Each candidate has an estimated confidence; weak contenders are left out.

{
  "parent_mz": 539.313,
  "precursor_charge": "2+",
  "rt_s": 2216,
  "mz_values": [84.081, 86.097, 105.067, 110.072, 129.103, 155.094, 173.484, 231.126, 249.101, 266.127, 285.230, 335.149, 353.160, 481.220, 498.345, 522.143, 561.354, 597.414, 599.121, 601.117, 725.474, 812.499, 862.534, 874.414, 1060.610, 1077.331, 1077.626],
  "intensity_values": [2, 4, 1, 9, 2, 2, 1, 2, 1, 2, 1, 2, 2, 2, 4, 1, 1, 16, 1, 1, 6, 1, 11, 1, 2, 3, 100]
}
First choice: SQHQPIIRV
Reliability: very likely
Mods: none
Chemical formula: C47H80N16O13
Calculated monoisotopic mass: 1076.6091 Da
Share of listed intensity explained: 83%
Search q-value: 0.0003
Source protein: Fanconi anemia group M protein (FANCM, Q8IYD8)
Taxon: Homo sapiens
Order not shown by the fragments: S1-Q2, P5-V9
Annotation: {"y_5+": 597.41, "y_6+": 725.47, "y_7+": 862.53, "b_3+": 353.16, "b_4+": 481.22, "b_3-H2O+": 335.15, "prec+": 1077.63, "immonium L/I": 86.10, "immonium H": 110.07}

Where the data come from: Origin (species): Homo sapiens. Experimental condition: run type: fraction series; strain: SK-N-MC expressing HLA-A*02:01; material: cells; health: Ewing sarcoma; treatment: untreated; extract: HLA class I peptides (bb7.2 immunoprecipitation); fraction: 7. The experiment did not involve protease digestion of the sample. Acquisition was done on Orbitrap Fusion.